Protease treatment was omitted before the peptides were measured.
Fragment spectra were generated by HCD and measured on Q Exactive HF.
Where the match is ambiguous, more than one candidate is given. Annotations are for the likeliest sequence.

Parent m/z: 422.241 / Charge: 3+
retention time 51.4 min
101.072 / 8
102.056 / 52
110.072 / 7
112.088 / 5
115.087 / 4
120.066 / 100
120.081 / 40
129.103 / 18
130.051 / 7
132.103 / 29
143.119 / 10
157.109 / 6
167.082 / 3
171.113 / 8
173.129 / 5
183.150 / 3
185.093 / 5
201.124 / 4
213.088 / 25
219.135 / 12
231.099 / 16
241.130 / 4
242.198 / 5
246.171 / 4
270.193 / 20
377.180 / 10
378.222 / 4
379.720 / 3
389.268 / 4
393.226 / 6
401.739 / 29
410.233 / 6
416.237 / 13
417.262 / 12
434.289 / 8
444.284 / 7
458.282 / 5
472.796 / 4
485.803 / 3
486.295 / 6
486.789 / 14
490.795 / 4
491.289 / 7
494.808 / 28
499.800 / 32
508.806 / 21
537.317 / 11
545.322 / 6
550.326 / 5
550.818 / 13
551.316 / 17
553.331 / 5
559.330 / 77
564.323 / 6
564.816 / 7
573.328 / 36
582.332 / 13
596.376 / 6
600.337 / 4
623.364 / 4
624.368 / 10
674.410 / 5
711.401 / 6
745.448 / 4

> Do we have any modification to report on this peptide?
None.

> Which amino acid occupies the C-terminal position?
Threonine, i.e. T.

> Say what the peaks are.
120.066 is y1 +T, 270.193 is b2 +RL, 417.262 is b3 +F, 545.322 is b4 +Q, 401.739 is b6²⁺ +TR, 458.282 is b7²⁺ +L, 508.806 is b8²⁺ +T, 573.328 is b9²⁺ +E, 102.056 is y1-H2O, 231.099 is y2-H2O, 393.226 is b6-NH3²⁺, 499.800 is b8-H2O²⁺, 564.323 is b9-H2O²⁺, 564.816 is b9-NH3²⁺, 242.198 is a2, 389.268 is a3, 416.237 is precursor-H2O³⁺, 101.072 is imm Q, 112.088 is imm R-NH3, 120.081 is imm F

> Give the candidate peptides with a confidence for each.
1. RLFQTRLTET - very high

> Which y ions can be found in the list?
y1.

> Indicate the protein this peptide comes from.
Mitotic checkpoint serine/threonine-protein kinase BUB1 (BUB1, O43683), residues 141 to 150.

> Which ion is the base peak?
What appears at m/z 120.066 is y1, namely the last residue (T), charge 1+.

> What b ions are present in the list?
b2, b3, b4, b6, b7, b8 and b9.